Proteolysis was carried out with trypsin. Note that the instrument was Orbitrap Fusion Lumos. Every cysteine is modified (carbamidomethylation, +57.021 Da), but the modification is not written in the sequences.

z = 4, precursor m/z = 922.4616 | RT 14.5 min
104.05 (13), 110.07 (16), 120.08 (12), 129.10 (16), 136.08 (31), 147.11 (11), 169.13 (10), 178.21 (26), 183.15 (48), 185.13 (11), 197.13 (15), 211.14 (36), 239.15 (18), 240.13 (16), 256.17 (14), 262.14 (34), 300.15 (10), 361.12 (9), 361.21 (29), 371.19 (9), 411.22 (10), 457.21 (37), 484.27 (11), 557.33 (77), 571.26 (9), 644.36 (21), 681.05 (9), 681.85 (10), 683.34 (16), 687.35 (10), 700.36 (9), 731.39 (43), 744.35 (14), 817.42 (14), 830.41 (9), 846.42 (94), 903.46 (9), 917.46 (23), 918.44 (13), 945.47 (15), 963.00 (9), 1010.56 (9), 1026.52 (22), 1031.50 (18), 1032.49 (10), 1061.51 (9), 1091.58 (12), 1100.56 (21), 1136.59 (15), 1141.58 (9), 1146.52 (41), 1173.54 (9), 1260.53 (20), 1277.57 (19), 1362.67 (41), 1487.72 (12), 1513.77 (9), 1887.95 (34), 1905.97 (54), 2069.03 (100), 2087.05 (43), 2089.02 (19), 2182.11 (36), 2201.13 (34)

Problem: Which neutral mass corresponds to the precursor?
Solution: Computed: 3685.817 Da. Method: (m/z − 1.00728) × 4.

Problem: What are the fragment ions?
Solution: [(147.11, "y1"), (262.14, "y2"), (361.21, "y3"), (557.33, "y5"), (644.36, "y6"), (731.39, "y7"), (846.42, "y8"), (917.46, "y9"), (1031.50, "y10"), (1146.52, "y11"), (1277.57, "y12"), (1487.72, "y14"), (744.35, "y14²⁺"), (700.36, "b6"), (1061.51, "b9"), (1513.77, "b13"), (2087.05, "b18"), (1100.56, "b19²⁺"), (129.10, "y1-H2O"), (1260.53, "y12-NH3"), (1362.67, "y25-NH3²⁺"), (239.15, "b2-H2O"), (240.13, "b2-NH3"), (120.08, "b2-H2O²⁺"), (683.34, "b6-NH3"), (830.41, "b7-NH3"), (1173.54, "b10-NH3"), (817.42, "b14-NH3²⁺"), (903.46, "b16-NH3²⁺"), (1905.97, "b17-H2O"), (2069.03, "b18-H2O"), (2182.11, "b19-H2O"), (1091.58, "b19-H2O²⁺"), (169.13, "internal PV-CO"), (183.15, "internal PL-CO"), (197.13, "internal PV"), (211.14, "internal PL"), (371.19, "internal SSPV"), (411.22, "internal PVVD"), (457.21, "internal PLMD"), (571.26, "internal PLMDN"), (104.05, "M immonium"), (110.07, "H immonium"), (136.08, "Y immonium")]

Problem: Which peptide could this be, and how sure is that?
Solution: QKTENVFVDEPLIHATTYIPLMDNADSSPVVDK, probability 0.99

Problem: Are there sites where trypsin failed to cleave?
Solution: The missed-cleavage count is 1, with no cut after K2.